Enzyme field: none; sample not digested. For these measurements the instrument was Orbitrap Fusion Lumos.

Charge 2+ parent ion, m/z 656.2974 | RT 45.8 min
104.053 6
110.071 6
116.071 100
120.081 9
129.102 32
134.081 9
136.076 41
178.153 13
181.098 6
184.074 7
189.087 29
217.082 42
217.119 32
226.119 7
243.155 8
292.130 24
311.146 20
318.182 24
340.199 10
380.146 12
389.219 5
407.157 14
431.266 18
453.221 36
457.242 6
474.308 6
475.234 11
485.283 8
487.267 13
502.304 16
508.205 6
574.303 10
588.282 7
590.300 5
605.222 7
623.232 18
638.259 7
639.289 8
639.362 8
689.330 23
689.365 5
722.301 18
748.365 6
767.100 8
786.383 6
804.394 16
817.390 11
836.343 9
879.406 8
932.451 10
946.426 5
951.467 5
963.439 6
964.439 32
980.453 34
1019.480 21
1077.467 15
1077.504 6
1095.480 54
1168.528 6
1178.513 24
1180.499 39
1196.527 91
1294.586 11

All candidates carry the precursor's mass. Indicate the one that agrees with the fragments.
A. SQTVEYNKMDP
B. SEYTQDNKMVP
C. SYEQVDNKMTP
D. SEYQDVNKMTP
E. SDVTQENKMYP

Candidate D, SEYQDVNKMTP. Matched b and y ions per candidate: 2 for A, 5 for B, 12 for C, 15 for D and 2 for E.

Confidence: 99%
Fragment ions:
ion	m/z
imm. M	104.053
y1	116.071
imm. Y	136.076
a2	189.087
b2	217.082
y2	217.119
YQ internal	292.130
b3	380.146
YQD internal	407.157
DVNK internal	457.242
NKMT internal	475.234
b4	508.205
y5	590.300
b5-H2O	605.222
b5	623.232
y6	689.365
b6	722.301
y7-H2O	786.383
y7	804.394
b7	836.343
y8	932.451
b8-H2O	946.426
b8	964.439
b9-H2O	1077.467
y9-H2O	1077.504
b9	1095.480
a10	1168.528
b10-H2O	1178.513
b10	1196.527